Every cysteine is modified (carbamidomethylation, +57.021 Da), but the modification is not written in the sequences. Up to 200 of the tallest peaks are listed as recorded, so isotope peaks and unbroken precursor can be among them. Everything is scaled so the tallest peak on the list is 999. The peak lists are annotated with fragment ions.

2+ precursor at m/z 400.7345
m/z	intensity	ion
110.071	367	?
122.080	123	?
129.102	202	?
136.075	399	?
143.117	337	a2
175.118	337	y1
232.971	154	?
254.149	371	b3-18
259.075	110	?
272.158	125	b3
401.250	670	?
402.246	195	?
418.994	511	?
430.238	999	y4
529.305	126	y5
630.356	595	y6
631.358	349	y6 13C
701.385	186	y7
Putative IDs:
1. VATVPASR [very strong]
Modifications: none
Elemental formula: C34H61N11O11
Precursor mass error: -0.9 ppm
Matched intensity: 56%
Organism: Vibrio cholerae
Neutral mass: 799.454 Da
Residues whose order the peaks leave open: P5-S7

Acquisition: The sample was obtained from Vibrio cholerae O1 biovar El Tor str. N16961. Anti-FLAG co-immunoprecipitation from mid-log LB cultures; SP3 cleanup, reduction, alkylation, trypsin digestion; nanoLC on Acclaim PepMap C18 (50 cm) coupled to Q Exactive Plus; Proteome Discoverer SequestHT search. The sample: material: cell lysate immunoprecipitate; genotype: wild type with SPA-tagged vcdP over-expression plasmid; treatment: anti-FLAG pull-down; medium: LB; time: mid-log phase. Enzymatic digestion was performed using trypsin. Spectra were acquired by HCD fragmentation; the instrument was Q Exactive Plus.